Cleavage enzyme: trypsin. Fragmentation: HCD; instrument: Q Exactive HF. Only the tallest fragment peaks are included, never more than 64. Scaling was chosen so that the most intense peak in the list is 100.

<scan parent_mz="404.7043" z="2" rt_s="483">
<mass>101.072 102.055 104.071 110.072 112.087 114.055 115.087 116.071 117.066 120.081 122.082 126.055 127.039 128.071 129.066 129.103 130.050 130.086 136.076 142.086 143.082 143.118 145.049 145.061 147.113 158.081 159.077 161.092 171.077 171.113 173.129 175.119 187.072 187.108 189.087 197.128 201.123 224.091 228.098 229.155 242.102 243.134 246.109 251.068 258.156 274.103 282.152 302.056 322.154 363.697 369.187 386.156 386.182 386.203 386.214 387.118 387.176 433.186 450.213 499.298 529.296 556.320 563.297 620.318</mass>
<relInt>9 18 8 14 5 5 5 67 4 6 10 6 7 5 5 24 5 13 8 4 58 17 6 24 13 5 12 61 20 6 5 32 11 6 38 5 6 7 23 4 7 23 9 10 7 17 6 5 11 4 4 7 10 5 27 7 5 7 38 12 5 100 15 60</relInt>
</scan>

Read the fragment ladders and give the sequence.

Charge 2+ and m/z 404.7043 put the neutral mass of the precursor at 807.394 Da.

y series (read from the C-terminus; start 19.018, water plus a proton):
y1 175.119: +156.101 = R
y2 322.154: +147.035 = M(+15.99)
y3 450.213: +128.059 = Q
y4 563.297: +113.084 = L/I
y5 620.318: +57.021 = G
From the last y ion up to MH+: 188.08 = possibly S + T (order not shown)

Beginning at a proton (1.007), read the b ions from the N-terminus:
b2 189.087: +188.080 = possibly G + M, or S + T (order not shown)
b3 246.109: +57.022 = G

So far the sequence reads [188.080 Da]GLQM[Oxidation]R, with masses in place of the unread parts. L is written for L/I.

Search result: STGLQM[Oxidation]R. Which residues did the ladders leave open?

ST weighs 188.080, for the gap of 188.080.
Total: 807.391 Da calculated, 807.394 Da from the precursor.

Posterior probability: 99%
Peak labels: 101.072 = Q immonium, 112.087 = R-NH3 immonium, 161.092 = a2, 171.077 = b2-H2O, 175.119 = y1, 189.087 = b2, 228.098 = b3-H2O, 246.109 = b3, 258.156 = y2-CH4SO, 282.152 = y4²⁺, 322.154 = y2, 386.214 = y3-CH4SO, 433.186 = y3-NH3, 450.213 = y3, 499.298 = y4-CH4SO, 556.320 = y5-CH4SO, 563.297 = y4, 620.318 = y5